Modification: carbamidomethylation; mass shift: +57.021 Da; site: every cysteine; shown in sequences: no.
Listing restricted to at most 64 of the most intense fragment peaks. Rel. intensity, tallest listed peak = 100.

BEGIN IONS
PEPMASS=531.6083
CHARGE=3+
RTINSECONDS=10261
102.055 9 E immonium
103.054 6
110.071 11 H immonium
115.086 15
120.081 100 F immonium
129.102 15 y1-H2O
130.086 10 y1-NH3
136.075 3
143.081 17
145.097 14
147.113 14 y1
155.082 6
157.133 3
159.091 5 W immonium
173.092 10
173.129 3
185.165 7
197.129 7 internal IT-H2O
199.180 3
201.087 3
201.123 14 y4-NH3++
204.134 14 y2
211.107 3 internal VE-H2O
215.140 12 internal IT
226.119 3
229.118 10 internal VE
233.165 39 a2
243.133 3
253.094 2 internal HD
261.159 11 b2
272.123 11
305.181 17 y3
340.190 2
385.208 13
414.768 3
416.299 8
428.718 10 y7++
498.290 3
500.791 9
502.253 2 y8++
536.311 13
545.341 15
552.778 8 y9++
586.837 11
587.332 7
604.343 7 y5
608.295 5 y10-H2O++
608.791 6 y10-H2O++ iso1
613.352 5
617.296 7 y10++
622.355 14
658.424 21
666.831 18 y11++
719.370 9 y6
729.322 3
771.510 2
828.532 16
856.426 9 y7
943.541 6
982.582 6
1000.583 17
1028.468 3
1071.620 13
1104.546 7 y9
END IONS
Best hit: FLVETFHDWITGK 0.99
Modifications: none
Theoretical neutral mass: 1591.8035 Da
Backbone bonds with an ion: 10 of 12
Species: Homo sapiens
Stretches of unproven order: F1-L2, W9-I10
Probable second peptide in the scan: AAELIANSLATAGDGLIELRK (4+), giving b2 143.081, b3 272.123, b4 385.208, y3 416.299, b5 498.290, y4 545.341, y5 658.424, y6 771.510, y7 828.532, y9 1000.583, y10 1071.620

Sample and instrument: The material is from Homo sapiens. Sample conditions: method: Q Exactive, LC-MS/MS. Fragmentation technique: HCD.